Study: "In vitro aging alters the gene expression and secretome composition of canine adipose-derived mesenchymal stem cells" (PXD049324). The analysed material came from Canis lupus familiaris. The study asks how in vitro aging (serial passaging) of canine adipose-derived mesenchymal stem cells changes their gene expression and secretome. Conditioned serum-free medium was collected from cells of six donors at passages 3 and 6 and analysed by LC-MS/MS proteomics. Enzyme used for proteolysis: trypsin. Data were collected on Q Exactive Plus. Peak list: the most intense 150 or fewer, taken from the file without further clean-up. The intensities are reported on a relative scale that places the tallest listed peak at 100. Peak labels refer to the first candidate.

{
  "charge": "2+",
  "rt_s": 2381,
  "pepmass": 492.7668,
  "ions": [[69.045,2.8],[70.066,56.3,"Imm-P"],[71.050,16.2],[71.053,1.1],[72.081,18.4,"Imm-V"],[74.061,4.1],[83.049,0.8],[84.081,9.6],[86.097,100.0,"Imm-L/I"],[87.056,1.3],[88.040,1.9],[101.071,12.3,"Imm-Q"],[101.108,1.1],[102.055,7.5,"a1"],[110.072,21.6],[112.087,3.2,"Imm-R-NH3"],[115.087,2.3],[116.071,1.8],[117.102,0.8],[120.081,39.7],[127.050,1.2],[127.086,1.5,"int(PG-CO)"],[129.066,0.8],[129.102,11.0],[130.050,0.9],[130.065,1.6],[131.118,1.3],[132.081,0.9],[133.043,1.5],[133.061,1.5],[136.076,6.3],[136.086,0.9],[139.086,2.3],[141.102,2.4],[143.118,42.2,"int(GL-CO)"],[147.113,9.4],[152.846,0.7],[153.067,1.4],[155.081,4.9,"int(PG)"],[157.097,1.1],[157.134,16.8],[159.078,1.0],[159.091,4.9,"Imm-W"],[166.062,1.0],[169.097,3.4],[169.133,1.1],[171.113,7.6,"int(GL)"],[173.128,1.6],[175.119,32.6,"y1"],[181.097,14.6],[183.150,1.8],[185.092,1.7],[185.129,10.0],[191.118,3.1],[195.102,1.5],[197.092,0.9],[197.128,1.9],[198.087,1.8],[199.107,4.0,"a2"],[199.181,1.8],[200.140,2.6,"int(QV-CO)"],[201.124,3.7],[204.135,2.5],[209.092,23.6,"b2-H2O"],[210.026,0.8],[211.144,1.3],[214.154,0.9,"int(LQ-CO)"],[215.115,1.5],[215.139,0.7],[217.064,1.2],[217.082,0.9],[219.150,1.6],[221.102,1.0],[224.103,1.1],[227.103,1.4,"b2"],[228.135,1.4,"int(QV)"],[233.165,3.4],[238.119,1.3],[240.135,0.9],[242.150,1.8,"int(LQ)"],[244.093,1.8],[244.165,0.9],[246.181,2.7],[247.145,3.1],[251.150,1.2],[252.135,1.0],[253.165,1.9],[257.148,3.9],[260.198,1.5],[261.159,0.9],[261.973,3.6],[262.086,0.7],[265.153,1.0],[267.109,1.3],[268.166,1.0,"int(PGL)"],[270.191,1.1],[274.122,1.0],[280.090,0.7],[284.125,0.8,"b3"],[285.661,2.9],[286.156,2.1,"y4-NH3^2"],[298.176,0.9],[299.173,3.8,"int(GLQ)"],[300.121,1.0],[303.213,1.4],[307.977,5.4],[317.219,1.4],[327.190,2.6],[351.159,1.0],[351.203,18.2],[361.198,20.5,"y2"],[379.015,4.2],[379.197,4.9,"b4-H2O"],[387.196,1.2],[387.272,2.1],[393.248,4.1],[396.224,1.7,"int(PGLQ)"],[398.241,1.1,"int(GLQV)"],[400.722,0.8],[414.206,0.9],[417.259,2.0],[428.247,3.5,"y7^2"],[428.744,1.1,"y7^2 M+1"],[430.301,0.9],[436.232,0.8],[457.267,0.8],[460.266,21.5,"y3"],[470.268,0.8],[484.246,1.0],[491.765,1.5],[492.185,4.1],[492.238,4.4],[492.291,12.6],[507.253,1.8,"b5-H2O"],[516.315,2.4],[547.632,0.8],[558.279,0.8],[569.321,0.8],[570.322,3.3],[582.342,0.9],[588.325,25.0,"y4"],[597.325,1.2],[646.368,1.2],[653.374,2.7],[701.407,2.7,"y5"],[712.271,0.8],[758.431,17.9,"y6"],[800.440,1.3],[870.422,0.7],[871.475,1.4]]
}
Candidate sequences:
  EPGLQVWR - high, 99%
Molecular formula: C45H69N13O12
Error: +0.2 ppm
Share of listed intensity explained: 55%
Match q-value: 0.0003
Taxon: Canis lupus
Stretches of unproven order: none